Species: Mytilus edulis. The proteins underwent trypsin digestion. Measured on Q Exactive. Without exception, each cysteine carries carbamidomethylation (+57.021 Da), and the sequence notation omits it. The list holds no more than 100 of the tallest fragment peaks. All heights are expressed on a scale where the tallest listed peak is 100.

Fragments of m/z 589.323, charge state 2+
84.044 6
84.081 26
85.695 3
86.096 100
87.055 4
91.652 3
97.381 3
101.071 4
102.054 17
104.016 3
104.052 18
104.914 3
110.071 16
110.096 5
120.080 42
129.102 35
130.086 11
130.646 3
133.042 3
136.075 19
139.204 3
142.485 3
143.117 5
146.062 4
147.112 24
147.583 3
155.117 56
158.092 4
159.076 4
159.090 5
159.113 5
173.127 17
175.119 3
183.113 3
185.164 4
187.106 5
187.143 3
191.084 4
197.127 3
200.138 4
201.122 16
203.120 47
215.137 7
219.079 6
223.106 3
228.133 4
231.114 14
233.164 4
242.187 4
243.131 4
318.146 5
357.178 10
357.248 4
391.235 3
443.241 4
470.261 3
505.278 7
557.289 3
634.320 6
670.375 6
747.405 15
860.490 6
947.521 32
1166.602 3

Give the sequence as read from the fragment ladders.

The precursor m/z of 589.323 at charge 2+ translates to a neutral mass of 1176.631 Da.

y ladder, starting at 19.018 for water plus a proton, read from the C-terminus:
y1 147.112: +128.094 = K
y3 391.235: +244.123 = perhaps F + P, or L/I + M (order unknown)
y4 505.278: +114.043 = N
y5 634.320: +129.042 = E
y6 747.405: +113.085 = L/I
y7 860.490: +113.085 = L/I
y8 947.521: +87.031 = S
Last y ion to whole peptide (MH+): 230.12 = perhaps M + V (order unknown)

b ladder from the N-terminus, baseline proton = 1.007:
b2 231.114: +230.107 = perhaps E + T, or M + V (order unknown)
b3 318.146: +87.032 = S

So far the sequence reads [230.107]SLLEN[244.123]K, with masses in place of the unread parts. L = Leu or Ile.

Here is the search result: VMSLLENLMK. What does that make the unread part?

VM weighs 230.109, for the gap of 230.107.
LM weighs 244.125, for the gap of 244.123.
The whole peptide comes to 1176.625 Da, against 1176.631 measured.

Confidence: very high
Identified fragments: 86.096 is L/I immonium | 203.120 is a2 | 129.102 is y1-18 | 947.521 is y8 | 84.081 is K-17 immonium | 147.112 is y1 | 104.052 is M immonium | 102.054 is E immonium | 173.127 is internal SL-28 | 201.122 is internal SL | 747.405 is y6 | 231.114 is b2 | 130.086 is y1-17 | 357.178 is internal LEN | 215.137 is internal LE-28 | 505.278 is y4 | 860.490 is y7 | 634.320 is y5 | 84.044 is E-18 immonium | 219.079 is internal MS | 318.146 is b3 | 87.055 is N immonium | 191.084 is internal MS-28 | 228.133 is internal NL | 243.131 is internal LE | 200.138 is internal NL-28 | 391.235 is y3 | 183.113 is internal SL-18 | 470.261 is internal LLEN